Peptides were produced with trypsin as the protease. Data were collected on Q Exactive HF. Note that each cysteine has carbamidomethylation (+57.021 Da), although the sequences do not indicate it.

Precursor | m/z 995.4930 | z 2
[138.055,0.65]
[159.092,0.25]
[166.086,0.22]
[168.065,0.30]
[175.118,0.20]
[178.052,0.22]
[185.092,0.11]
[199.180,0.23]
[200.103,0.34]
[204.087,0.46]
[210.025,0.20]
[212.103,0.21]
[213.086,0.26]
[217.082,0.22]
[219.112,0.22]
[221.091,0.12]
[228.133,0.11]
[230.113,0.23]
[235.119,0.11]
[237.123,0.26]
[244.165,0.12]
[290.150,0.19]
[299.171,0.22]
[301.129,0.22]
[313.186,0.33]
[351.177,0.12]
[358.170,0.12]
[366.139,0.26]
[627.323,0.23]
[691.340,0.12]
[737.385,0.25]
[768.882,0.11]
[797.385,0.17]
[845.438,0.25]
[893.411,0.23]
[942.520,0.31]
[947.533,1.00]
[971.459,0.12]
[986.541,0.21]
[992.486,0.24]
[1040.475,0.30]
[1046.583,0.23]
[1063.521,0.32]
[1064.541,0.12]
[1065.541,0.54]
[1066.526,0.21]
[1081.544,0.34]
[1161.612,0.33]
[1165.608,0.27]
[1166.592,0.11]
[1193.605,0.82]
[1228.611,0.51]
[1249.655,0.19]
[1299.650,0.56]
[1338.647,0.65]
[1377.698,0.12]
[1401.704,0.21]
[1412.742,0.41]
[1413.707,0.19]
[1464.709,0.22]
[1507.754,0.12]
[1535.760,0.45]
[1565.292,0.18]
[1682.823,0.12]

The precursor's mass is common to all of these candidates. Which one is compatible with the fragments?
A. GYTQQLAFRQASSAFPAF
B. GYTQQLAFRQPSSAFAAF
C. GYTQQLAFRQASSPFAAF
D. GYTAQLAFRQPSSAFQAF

Choice B, GYTQQLAFRQPSSAFAAF.

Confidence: 0.99
Ions assigned:
166.09	y(1)
219.11	y(2)-H2O
221.09	b(2)
237.12	y(2)
290.15	y(3)-H2O
313.19	int(QLA)
358.17	int(TQQ)
691.34	b(6)
797.39	y(8)
1063.52	y(10)-H2O
1065.54	b(9)
1081.54	y(10)
1165.61	a(10)
1193.61	b(10)
1228.61	y(11)
1299.65	y(12)
1377.70	b(12)
1412.74	y(13)
1464.71	b(13)
1507.75	a(14)
1535.76	b(14)
1682.82	b(15)